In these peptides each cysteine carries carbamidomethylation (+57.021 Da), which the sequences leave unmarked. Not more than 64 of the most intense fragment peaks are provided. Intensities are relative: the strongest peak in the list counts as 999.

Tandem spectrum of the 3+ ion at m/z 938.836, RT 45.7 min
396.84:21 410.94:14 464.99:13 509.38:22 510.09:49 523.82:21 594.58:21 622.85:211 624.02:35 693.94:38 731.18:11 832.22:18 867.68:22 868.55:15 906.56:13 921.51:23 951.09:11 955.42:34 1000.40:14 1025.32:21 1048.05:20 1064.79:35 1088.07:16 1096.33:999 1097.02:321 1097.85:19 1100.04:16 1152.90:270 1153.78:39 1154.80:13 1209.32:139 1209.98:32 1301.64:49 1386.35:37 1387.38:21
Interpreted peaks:
- 1096.33: y19++
- 1152.90: y20++
- 1209.32: y21++
- 1301.64: y23++
- 510.09: b5+
- 693.94: y12++
- 1386.35: y12+
- 396.84: b4+
- 1387.38: y12+ iso1
- 1048.05: y18++
Candidate: IVALLIPGEYEDDPPELAKVM(+15.99)FNPK
Match probability: 90%
Mods: oxidation on M21
Molecular formula: C130H204N28O39S
Monoisotopic mass: 2813.4561 Da
Backbone bonds with an ion: 6 of 24
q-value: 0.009
Protein: Peptide deformylase (def, A0A2T5IRD1)
Protein's organism: Trichococcus patagoniensis

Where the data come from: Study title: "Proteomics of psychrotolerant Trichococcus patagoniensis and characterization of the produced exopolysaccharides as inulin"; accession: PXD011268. The sample originates from Trichococcus patagoniensis. Cells lysed by French press; 40 µg protein run briefly on SDS gel, Coomassie stained, reduced and carbamidomethylated, cut into 4 slices, in-gel trypsin digestion; nanoLC–LTQ-Orbitrap XL MS/MS. Recorded for this sample: strain: DSM 18806T; material: cells; treatment: growth at 0 °C; extract: French press lysate, in-gel tryptic digest; fraction: gel slice d. The peptides result from digestion with trypsin. Fragmentation method: CID. Fragment m/z values are accurate only to about 0.5.